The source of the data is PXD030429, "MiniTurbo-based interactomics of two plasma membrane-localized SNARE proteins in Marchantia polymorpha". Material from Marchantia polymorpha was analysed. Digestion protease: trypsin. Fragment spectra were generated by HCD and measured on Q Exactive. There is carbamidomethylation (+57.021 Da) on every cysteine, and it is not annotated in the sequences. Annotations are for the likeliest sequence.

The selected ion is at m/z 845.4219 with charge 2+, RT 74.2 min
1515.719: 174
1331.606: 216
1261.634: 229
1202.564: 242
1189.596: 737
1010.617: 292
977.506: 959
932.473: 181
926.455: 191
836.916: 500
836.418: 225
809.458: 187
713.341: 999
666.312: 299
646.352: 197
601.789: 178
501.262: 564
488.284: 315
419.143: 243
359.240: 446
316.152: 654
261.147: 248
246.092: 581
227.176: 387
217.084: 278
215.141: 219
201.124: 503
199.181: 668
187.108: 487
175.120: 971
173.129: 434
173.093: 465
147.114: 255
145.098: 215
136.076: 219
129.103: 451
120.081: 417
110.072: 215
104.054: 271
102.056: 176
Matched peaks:
  175.120 y1
  359.240 y3
  488.284 y4
  977.506 y8
  1189.596 y10
  246.092 b2
  501.262 b4
  713.341 b6
  926.455 b8
  1202.564 b10
  601.789 b10++
  1331.606 b11
  666.312 b11++
  1515.719 b13
  836.418 prec-H2O++
  836.916 prec-NH3++
  102.056 imm E
  104.054 imm M
  120.081 imm F
Proposed peptide: MNVRPDVNFEELAR - firm, 99%
Mods: none; Matched intensity: 55%; Bond coverage: 7 of 13; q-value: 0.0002; From protein: AAA+ ATPase domain-containing protein (AXG93_862s1010, A0A176WJA4); Residues: 358-371; Taxon: Marchantia polymorpha